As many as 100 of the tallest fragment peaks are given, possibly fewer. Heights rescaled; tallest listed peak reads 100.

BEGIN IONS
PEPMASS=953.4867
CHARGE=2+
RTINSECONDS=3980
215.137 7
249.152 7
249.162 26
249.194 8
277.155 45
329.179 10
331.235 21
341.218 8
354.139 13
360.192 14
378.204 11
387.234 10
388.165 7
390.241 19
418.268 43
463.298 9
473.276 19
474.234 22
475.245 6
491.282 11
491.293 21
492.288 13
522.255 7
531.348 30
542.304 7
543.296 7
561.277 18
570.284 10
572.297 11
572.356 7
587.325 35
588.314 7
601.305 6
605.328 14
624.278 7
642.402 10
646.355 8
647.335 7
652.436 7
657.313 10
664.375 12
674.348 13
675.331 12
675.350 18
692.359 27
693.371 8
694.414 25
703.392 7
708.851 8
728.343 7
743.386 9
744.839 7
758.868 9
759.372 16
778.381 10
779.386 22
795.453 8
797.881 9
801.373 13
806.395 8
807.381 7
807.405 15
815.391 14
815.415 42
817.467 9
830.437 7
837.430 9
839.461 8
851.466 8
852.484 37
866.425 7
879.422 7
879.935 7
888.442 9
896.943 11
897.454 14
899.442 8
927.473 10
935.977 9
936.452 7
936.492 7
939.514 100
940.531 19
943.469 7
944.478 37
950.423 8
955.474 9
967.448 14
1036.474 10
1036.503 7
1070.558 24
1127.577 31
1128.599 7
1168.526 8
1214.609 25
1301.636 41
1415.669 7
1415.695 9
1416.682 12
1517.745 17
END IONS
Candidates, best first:
1. IYLTNSSGMSGTYLSLAK (0.99)
Elemental formula: C84H136N20O28S
Precursor error: +1.8 ppm
Explained intensity: 59%
Bond coverage: 15 of 17
Residues the ladder does not order: L16-K18
Peak labels: 215.137: internal LT; 249.162: a2; 277.155: b2; 329.179: internal LTN; 331.235: y3; 360.192: internal YLT-H2O; 378.204: internal YLT; 390.241: b3; 418.268: y4; 473.276: b4-H2O; 491.282: b4; 531.348: y5; 587.325: b5-H2O; 588.314: b5-NH3; 605.328: b5; 674.348: b6-H2O; 675.331: b6-NH3; 692.359: b6; 694.414: y6; 758.868: y15++; 759.372: y15++ 13C; 779.386: b7; 795.453: y7; 806.395: y16-H2O++; 815.415: y16++; 852.484: y8; 888.442: y17-NH3++; 896.943: y17++; 939.514: y9; 944.478: parent-H2O++; 950.423: b9-NH3; 967.448: b9; 1036.474: b10-H2O; 1070.558: y10; 1127.577: y11; 1214.609: y12; 1301.636: y13; 1415.695: y14

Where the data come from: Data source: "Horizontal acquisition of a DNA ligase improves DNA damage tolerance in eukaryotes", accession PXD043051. Taxon: Adineta vaga. Sample details: material: whole animal soluble protein extract. Digestion: trypsin. Data acquired on timsTOF Pro.